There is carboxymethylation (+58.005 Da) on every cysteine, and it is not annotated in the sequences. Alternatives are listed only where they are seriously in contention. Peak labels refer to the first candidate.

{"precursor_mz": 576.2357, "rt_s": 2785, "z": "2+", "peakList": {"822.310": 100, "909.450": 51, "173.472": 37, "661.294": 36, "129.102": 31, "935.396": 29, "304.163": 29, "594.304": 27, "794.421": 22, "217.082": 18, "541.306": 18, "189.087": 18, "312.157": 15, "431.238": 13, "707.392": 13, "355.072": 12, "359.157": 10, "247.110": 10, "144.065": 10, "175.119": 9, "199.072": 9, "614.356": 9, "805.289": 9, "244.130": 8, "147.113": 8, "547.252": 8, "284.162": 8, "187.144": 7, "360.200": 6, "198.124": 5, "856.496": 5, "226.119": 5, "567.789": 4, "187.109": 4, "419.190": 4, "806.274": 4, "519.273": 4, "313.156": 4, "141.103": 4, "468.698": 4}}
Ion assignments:
175.119	y1 +R
304.163	y2 +E
419.190	y3 +D
547.252	y4 +Q
661.294	y5 +N
822.310	y6 +C
935.396	y7 +I
217.082	b2 +DT
805.289	y6-17
199.072	b2-18
312.157	b3-18
189.087	a2
First choice: DTICNQDER [99%]
Elemental formula: C43H70N14O21S | Monoisotopic mass: 1150.4561 Da | Error: +0.7 ppm | Explained intensity: 45% | Protein: Coronin-1C (CORO1C, Q9ULV4) | Position in protein: 453-461 | Taxon: Homo sapiens | Neutral mass: 1150.457 Da

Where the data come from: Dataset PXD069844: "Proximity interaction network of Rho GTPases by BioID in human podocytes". The sample was prepared from Homo sapiens. Sample details: material: immortalized podocytes, streptavidin pulldown; treatment: BioID bait Rac1; genotype: wild type. Digest: trypsin. Which instrument? Orbitrap Fusion.